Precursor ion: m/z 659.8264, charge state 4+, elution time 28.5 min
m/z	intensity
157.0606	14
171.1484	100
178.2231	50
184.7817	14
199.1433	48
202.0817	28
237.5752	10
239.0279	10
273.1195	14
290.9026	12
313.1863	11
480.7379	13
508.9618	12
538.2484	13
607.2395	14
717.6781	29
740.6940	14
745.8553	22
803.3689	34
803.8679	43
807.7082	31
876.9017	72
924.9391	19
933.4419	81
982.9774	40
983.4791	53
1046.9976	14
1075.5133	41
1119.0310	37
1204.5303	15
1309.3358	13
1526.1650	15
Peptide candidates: {"VVNSSGQVLFDASKEDNGEERIDK": 0.99}
Modified residues: none | Formula: C110H178N32O43 | Protein match: Penicillin-binding protein 1A (ponA1, A0R7G2) | Neutral mass: 2635.276 Da
Matched peaks: 171.1484 a2, 199.1433 b2, 202.0817 internal NS, 273.1195 internal SGQ, 313.1863 b3, 480.7379 y8 2+, 538.2484 y9 2+, 745.8553 y13 2+, 803.3689 y14 2+, 803.8679 y14 2+ M+1, 876.9017 y15 2+, 924.9391 y16-NH3 2+, 933.4419 y16 2+, 982.9774 y17 2+, 983.4791 y17 2+ M+1, 1046.9976 y18 2+, 1119.0310 y20 2+, 1204.5303 y10

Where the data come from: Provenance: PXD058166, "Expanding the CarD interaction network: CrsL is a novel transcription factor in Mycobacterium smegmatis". In terms of species, the sample is from Mycolicibacterium smegmatis. Recorded for this sample: material: cells; genotype: wild type (untagged); time: stationary phase (24 h); medium: Middlebrook 7H9 with 0.2% glycerol and 0.05% Tween 80; extract: anti-FLAG immunoprecipitation eluate. Proteolysis: trypsin. The measurements used Orbitrap Fusion Lumos as the mass spectrometer and HCD for fragmentation.